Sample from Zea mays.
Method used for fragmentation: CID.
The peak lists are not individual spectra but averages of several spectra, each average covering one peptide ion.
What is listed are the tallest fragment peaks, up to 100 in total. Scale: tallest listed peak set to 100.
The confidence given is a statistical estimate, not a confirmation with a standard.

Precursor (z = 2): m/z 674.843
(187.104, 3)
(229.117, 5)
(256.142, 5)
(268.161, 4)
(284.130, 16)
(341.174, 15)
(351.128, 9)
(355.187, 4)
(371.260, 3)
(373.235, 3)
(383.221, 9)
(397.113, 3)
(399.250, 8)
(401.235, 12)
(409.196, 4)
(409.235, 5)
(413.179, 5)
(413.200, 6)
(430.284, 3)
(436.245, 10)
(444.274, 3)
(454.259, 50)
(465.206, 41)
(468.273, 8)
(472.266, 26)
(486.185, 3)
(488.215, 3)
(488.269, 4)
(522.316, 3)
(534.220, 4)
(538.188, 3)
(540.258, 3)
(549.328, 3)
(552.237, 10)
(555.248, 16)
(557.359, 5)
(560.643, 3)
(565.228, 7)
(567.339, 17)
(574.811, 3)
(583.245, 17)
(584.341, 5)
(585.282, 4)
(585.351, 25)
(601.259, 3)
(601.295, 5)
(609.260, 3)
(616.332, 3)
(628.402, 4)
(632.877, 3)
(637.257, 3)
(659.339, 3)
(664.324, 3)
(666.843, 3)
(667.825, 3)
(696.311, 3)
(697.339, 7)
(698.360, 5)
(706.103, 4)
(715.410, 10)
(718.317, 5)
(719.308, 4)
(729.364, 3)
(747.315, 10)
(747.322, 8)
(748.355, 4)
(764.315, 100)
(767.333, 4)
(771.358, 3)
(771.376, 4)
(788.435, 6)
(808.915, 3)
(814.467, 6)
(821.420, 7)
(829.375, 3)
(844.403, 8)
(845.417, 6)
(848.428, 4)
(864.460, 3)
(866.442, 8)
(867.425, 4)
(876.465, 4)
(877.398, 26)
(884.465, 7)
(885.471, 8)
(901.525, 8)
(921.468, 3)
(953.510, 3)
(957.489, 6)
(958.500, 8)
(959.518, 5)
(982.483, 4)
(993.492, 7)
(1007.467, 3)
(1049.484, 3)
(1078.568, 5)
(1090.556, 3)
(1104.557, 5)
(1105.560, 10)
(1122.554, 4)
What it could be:
#1 SVITALPDSPWY 99%
Modified residues: none
Formula: C64H93N13O19
Monoisotopic mass: 1347.6711 Da
Bonds covered: 7 of 11
Order not fixed by the main ion series: S1-V2, P7-D8, P10-Y12
Fragment assignments: [(465.206, "y3"), (552.237, "y4"), (764.315, "y6"), (877.398, "y7"), (1049.484, "y9"), (187.104, "b2"), (401.235, "b4"), (472.266, "b5"), (585.351, "b6"), (884.465, "b9"), (534.220, "y4-H2O"), (383.221, "b4-H2O"), (454.259, "b5-H2O"), (567.339, "b6-H2O"), (866.442, "b9-H2O"), (373.235, "a4"), (444.274, "a5"), (557.359, "a6"), (256.142, "internal PW-CO"), (284.130, "internal PW"), (399.250, "internal ITAL"), (413.200, "internal LPDS"), (486.185, "internal DSPW"), (583.245, "internal PDSPW")]